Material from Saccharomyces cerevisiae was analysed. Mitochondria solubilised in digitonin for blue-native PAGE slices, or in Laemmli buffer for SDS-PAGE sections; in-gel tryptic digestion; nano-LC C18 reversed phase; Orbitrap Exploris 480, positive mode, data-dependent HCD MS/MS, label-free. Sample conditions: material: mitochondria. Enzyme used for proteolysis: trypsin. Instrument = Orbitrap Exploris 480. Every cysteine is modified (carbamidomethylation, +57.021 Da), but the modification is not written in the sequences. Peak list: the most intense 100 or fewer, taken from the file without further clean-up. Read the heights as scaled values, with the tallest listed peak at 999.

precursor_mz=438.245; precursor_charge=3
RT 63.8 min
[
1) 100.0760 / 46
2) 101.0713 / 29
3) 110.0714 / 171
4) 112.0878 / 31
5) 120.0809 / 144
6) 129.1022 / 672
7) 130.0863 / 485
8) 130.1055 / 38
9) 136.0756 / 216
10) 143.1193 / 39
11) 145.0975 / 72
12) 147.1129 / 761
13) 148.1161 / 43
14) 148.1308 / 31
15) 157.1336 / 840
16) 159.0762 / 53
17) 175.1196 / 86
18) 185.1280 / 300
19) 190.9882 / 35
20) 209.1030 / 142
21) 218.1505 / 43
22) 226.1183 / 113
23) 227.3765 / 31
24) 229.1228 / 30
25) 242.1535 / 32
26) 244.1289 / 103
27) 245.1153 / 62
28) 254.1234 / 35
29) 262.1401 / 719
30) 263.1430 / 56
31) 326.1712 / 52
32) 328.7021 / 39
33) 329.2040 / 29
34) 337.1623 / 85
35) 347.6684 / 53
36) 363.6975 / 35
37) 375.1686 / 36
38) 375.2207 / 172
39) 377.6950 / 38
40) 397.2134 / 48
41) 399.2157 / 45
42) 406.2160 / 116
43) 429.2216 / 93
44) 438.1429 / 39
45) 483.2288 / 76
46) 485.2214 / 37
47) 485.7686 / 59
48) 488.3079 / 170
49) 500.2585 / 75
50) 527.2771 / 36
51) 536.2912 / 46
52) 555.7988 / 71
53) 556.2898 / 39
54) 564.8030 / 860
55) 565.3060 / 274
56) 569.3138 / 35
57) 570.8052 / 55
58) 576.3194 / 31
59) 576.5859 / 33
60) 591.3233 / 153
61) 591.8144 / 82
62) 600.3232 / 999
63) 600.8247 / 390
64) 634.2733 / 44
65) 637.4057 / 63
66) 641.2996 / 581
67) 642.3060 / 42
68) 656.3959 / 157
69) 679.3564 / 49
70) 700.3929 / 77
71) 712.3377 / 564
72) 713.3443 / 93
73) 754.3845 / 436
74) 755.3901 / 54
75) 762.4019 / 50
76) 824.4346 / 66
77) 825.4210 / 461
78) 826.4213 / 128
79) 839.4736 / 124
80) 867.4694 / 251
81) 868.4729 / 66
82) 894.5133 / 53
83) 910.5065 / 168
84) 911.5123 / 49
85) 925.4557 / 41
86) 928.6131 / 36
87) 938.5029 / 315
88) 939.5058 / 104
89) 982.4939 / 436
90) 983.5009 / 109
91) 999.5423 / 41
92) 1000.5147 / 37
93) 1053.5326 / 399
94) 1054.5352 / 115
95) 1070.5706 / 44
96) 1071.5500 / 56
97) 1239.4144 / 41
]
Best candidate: LAGTNRPDILDK [99%]
Modifications: none; Elemental formula: C56H97N17O19; Backbone bonds with an ion: 9 of 11; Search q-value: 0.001; Protein match: Mitochondrial inner membrane m-AAA protease component YTA12 (YTA12, P40341); Cleavage: one end was not made by the enzyme
Peak labels: 112.0878 [immonium R-NH3]; 129.1022 [y1-H2O]; 130.0863 [y1-NH3]; 130.1055 [y1-H2O M+1]; 147.1129 [y1]; 148.1161 [y1 M+1]; 157.1336 [a2]; 159.0762 [int(GT)]; 185.1280 [b2]; 242.1535 [b3]; 244.1289 [y2-H2O]; 245.1153 [y2-NH3]; 262.1401 [y2]; 263.1430 [y2 M+1]; 326.1712 [int(PDI)]; 375.2207 [y3]; 429.2216 [int(GTNR)]; 483.2288 [int(NRPD)]; 485.7686 [y8++]; 488.3079 [y4]; 536.2912 [y9++]; 555.7988 [y10-H2O++]; 556.2898 [y10-NH3++]; 564.8030 [y10++]; 565.3060 [y10++ M+1]; 591.3233 [y11-H2O++]; 591.8144 [y11-NH3++]; 600.3232 [y11++]; 600.8247 [y11++ M+1]; 700.3929 [y6]; 825.4210 [b8]; 826.4213 [b8 M+1]; 910.5065 [a9]; 911.5123 [a9 M+1]; 938.5029 [b9]; 939.5058 [b9 M+1]